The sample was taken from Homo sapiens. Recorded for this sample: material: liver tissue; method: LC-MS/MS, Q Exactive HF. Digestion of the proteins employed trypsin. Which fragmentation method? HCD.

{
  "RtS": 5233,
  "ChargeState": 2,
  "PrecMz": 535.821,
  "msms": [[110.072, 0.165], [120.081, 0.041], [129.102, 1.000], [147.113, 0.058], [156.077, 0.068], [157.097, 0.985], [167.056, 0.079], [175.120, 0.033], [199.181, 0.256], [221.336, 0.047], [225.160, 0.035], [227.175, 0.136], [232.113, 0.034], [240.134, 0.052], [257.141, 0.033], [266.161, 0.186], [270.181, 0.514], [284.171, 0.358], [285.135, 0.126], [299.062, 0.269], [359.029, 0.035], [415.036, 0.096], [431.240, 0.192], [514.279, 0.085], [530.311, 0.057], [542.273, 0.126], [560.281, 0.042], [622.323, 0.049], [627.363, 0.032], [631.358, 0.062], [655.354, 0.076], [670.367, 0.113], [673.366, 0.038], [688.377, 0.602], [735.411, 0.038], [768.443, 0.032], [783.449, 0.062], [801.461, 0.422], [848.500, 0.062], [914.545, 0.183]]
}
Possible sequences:
  (+43.01)-ILIGTVFHK (leaning)
  (+43.01)-LLIGTVFHK (doubtful)
Interpreted peaks under the best match:
ion	m/z
y1	147.11
y2	284.17
y3	431.24
y4	530.31
y5	631.36
y6	688.38
y7	801.46
y8	914.55
b1	157.10
b2	270.18
y2-H2O	266.16
y6-H2O	670.37
y7-H2O	783.45
a1	129.10
int. LI-CO	199.18
int. LI	227.18
int. FH-CO	257.14
int. FH	285.14
Imm-H	110.07
Imm-F	120.08